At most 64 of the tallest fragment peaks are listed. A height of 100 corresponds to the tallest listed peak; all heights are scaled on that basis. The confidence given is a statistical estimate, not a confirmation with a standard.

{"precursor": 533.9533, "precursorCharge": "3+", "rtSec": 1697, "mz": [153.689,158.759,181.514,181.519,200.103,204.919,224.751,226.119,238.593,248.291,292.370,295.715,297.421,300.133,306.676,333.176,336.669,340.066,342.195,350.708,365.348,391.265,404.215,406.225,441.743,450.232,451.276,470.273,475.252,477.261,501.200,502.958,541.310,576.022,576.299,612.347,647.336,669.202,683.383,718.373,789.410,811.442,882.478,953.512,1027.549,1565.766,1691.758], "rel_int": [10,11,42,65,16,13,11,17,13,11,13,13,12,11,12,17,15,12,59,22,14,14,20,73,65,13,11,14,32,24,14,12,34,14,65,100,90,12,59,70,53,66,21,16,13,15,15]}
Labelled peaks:
ion	m/z
y3 +ADK	333.176
y4 +A	404.215
y5 +A	475.252
y6 +T	576.299
y7 +A	647.336
y8 +A	718.373
y9 +A	789.410
b4	470.273
b5 +A	541.310
b6 +A	612.347
b6++	306.676
b7 +A	683.383
b7++	342.195
b8 +Q	811.442
b8++	406.225
b9 +A	882.478
b9++	441.743
b10 +A	953.512
b10++	477.261
y10-H2O++	450.232
int(AQ)	200.103
Likeliest peptide: ARLEAAAQAAATAAADK
Estimated confidence: very high, 99%
Modified residues: none; Molecular formula: C66H114N22O24; Monoisotopic mass: 1598.8376 Da; Mass error: +0.3 ppm; Backbone bonds with an ion: 11 of 16; Precursor neutral mass: 1598.838 Da; Order taken from the database: A1-E4, A15-K17

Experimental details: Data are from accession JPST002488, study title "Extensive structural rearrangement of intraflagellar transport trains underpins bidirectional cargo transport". Sample from Chlamydomonas reinhardtii. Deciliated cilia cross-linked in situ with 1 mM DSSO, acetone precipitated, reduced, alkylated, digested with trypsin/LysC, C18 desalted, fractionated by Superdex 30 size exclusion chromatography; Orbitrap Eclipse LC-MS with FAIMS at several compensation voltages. The protease here was trypsin. Mass spectrometer used: Orbitrap Eclipse.